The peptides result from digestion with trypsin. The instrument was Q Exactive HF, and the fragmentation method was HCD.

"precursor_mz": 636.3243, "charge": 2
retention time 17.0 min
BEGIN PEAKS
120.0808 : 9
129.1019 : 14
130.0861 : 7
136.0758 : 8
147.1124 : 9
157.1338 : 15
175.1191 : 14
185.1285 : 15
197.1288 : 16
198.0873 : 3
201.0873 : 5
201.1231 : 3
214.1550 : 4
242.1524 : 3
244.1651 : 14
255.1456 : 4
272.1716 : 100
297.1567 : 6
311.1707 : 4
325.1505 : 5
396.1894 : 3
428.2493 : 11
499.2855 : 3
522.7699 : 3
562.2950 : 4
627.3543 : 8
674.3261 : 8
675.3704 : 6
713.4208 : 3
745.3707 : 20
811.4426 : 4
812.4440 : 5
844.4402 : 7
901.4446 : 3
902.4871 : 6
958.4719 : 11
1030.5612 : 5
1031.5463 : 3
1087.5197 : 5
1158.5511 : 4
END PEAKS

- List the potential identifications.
  LAEGGVAWTDPR (prob. 99%)

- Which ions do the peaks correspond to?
  a2 (157.13), y1 (175.12), b2 (185.13), internal AE (201.09), y2-NH3 (255.15), y2 (272.17), y5 (674.33), y6 (745.37), y7 (844.44), y8 (901.44), y9 (958.47), y10 (1087.52), y11 (1158.55)

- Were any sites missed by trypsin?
  Zero.

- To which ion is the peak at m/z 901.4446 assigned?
  The peak at m/z 901.4446 comes from y8, that is, the last 8 residues (GVAWTDPR), charge 1+.

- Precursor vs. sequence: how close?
  Taking 636.3226 as the calculated m/z, the error equals +2.7 ppm.

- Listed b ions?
  b2.